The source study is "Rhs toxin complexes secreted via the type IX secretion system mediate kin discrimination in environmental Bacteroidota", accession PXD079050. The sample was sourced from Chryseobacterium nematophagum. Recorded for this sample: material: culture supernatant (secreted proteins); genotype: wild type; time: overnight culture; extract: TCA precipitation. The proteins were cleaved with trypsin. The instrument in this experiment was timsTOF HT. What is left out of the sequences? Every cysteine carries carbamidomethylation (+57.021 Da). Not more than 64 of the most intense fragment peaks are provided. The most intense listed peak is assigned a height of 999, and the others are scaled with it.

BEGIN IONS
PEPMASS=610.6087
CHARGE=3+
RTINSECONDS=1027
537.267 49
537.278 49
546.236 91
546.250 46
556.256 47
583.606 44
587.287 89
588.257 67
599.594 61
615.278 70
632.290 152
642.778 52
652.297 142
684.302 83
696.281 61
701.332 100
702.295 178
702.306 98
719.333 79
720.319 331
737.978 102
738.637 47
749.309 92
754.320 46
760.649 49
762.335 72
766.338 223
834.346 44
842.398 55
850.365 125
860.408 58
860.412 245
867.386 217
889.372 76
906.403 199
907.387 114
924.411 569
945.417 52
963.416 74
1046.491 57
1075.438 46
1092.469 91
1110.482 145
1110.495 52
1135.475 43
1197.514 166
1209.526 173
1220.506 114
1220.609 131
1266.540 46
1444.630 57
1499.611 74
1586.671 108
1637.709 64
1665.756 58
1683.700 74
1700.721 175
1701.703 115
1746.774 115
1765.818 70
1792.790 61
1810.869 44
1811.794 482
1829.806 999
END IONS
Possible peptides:
* KN[Deamidated]SSQSSWGTNDDM[Oxidation]KK | 0.70
* KNSSQ[Deamidated]SSWGTNDDM[Oxidation]KK | 0.25
These differ only in where the modification sits.
Precursor neutral mass: 1828.804 Da
Annotated peaks for the leading candidate: precursor = 1829.806 | y8 = 924.411 | b7 = 720.319 | y8-CH4SO = 860.412 | y6 = 766.338 | y7 = 867.386 | b8 = 906.403 | y10 = 1197.514 | y5 = 652.297 | y7-NH3 = 850.365 | y15 = 1701.703 | y8-NH3 = 907.387 | y14 = 1586.671 | b7-H2O = 702.306 | y6-NH3 = 749.309 | y9-H2O = 1092.469 | b8-NH3 = 889.372 | b15 = 1683.700 | b9 = 963.416 | b6-H2O = 615.278 | y15-CH4SO = 1637.709 | b13-NH3(2+) = 696.281 | y9-CH4SO = 1046.491 | y9 = 1110.495 | b9-H2O = 945.417 | y11(2+) = 642.778 | y4 = 537.267 | y11-H2O = 1266.540 | b5 = 546.250